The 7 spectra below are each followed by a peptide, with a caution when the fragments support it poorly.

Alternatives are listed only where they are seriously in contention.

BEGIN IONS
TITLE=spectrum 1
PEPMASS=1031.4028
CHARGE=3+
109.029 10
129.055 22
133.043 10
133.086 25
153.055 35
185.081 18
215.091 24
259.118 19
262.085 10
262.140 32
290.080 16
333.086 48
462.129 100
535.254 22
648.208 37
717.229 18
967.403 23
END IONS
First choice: [Carbamidomethyl]-C[Carbamidomethyl]DEWSVSSNGQIEC[Carbamidomethyl]ESAESTEDC[Carbamidomethyl]IDK, 0.40
Assignments:
- 262.14: y2
- 535.25: y4
- 967.40: y8
- 333.09: b2
- 462.13: b3
- 648.21: b4
- 717.23: b5-H2O
- 262.09: internal EC[Carbamidomethyl]-CO
- 290.08: internal EC[Carbamidomethyl]
- 133.04: immonium C(cam)

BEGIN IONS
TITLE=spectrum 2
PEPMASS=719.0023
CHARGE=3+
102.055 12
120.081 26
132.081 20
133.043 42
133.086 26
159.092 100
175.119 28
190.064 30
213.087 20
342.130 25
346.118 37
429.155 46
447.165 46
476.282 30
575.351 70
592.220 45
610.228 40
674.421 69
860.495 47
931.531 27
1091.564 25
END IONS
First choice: [Carbamidomethyl]-C[Carbamidomethyl]QTYPDEIC[Carbamidomethyl]AWVVVTTR, 0.75
Assignments:
- 175.12: y1
- 476.28: y4
- 575.35: y5
- 674.42: y6
- 860.50: y7
- 931.53: y8
- 1091.56: y9
- 346.12: b2
- 447.17: b3
- 610.23: b4
- 429.16: b3-H2O
- 592.22: b4-H2O
- 190.06: a1
- 213.09: internal PD
- 342.13: internal PDE
- 102.06: immonium E
- 133.04: immonium C(cam)
- 159.09: immonium W

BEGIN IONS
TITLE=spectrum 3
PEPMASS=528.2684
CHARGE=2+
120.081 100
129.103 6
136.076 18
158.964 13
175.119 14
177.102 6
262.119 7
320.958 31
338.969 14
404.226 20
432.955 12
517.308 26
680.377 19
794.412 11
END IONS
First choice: GGFNYIQTR, 0.99
Assignments:
- 175.12: y1
- 404.23: y3
- 517.31: y4
- 680.38: y5
- 794.41: y6
- 262.12: b3
- 120.08: immonium F
- 136.08: immonium Y

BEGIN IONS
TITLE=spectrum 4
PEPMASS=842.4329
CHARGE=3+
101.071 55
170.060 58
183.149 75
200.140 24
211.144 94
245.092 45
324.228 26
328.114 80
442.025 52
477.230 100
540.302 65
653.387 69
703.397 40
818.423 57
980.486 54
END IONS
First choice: PLISELPDDLQC[Carbamidomethyl]VNIDLLSNEK, 0.90
Assignments:
- 477.23: y4
- 703.40: y6
- 818.42: y7
- 211.14: b2
- 324.23: b3
- 540.30: b5
- 653.39: b6
- 980.49: b9
- 183.15: a2
- 328.11: internal PDD
- 101.07: immonium Q

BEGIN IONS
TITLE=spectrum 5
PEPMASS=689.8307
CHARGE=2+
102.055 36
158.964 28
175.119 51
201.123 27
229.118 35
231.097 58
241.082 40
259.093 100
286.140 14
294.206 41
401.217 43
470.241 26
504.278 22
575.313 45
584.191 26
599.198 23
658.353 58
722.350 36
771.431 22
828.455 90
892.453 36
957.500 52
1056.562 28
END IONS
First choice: EEVEGIM[Oxidation]AEVTR, 0.99
Assignments:
- 175.12: y1
- 504.28: y4
- 575.31: y5
- 722.35: y6
- 892.45: y8
- 259.09: b2
- 658.35: y6-CH4SO
- 771.43: y7-CH4SO
- 828.46: y8-CH4SO
- 957.50: y9-CH4SO
- 1056.56: y10-CH4SO
- 241.08: b2-H2O
- 102.06: a1
- 231.10: a2
- 201.12: internal VT
- 229.12: internal EV
- 286.14: internal VEG

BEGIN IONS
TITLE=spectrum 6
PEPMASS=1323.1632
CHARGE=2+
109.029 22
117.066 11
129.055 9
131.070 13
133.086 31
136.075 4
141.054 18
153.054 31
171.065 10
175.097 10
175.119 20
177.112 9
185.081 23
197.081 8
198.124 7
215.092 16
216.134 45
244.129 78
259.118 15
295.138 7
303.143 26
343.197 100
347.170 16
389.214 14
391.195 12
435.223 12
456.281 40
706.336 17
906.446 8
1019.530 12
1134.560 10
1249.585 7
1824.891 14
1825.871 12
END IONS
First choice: [Carbamidomethyl]-SVVLYTTPTTYIDDITVTTDVDR, 0.75
Assignments:
- 175.12: y1
- 389.21: y3
- 706.34: y6
- 906.45: y8
- 1134.56: y10
- 1249.59: y11
- 1824.89: y16
- 244.13: b2
- 343.20: b3
- 456.28: b4
- 117.07: a1
- 216.13: a2
- 136.08: immonium Y

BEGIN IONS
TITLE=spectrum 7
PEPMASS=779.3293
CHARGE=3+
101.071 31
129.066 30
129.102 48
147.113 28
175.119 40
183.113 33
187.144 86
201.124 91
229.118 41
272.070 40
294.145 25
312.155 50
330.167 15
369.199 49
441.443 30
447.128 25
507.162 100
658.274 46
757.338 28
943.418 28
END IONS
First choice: EVTINSDSTC[Carbamidomethyl]GNDWVC[Carbamidomethyl]EH[Carbamidomethyl]R, 0.40
Assignments:
- 175.12: y1
- 369.20: y2
- 658.27: y4
- 757.34: y5
- 943.42: y6
- 229.12: b2
- 330.17: b3
- 312.16: b3-H2O
- 201.12: a2
- 447.13: internal C[Carbamidomethyl]GND

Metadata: The sample under study is from Rattus norvegicus. The peptides come from proteins digested with trypsin.